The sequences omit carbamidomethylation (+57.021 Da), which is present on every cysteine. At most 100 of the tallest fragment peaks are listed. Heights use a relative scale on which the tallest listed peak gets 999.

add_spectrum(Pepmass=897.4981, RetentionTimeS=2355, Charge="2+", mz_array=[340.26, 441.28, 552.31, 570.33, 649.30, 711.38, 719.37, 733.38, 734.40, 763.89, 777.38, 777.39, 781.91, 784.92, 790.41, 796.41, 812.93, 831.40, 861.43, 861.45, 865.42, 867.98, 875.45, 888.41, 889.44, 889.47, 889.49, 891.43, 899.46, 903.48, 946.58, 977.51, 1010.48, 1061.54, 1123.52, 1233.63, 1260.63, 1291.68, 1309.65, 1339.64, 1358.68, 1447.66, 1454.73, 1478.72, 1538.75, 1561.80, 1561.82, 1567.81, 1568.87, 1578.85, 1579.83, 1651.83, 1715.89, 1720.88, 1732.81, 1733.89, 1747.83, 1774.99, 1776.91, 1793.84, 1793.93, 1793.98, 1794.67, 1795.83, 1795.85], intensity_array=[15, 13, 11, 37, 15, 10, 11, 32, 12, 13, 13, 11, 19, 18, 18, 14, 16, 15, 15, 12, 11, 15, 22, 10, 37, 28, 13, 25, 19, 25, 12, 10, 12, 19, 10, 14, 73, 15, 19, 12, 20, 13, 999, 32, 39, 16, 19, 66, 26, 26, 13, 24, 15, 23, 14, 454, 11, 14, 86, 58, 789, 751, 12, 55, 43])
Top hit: LIIPPHLAYGEQEVSK, 0.90
Calculated monoisotopic mass: 1792.9723 Da
Mass error: +5.2 ppm
Explained intensity: 45%
Cleavages seen: 5 of 15
Protein: Peptidyl-prolyl cis-trans isomerase (D1631_15770, A0A3M7TJ13)
Protein positions: 111-126
Fragment ions:
m/z 719.37: y6
m/z 1010.48: y9
m/z 1260.63: y11
m/z 1454.73: y13
m/z 1567.81: y14
m/z 340.26: b3
m/z 1339.64: y12-H2O
m/z 1793.98: precursor

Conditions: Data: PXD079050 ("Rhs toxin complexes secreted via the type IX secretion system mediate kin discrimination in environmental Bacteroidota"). The biological source of the sample is Chryseobacterium nematophagum. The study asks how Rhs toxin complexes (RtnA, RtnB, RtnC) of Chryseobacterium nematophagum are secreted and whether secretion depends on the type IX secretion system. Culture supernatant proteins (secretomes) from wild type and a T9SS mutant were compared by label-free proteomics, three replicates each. Recorded for this sample: material: culture supernatant (secreted proteins); time: overnight culture; extract: TCA precipitation. For digestion, trypsin was used. Instrument for these spectra: timsTOF HT.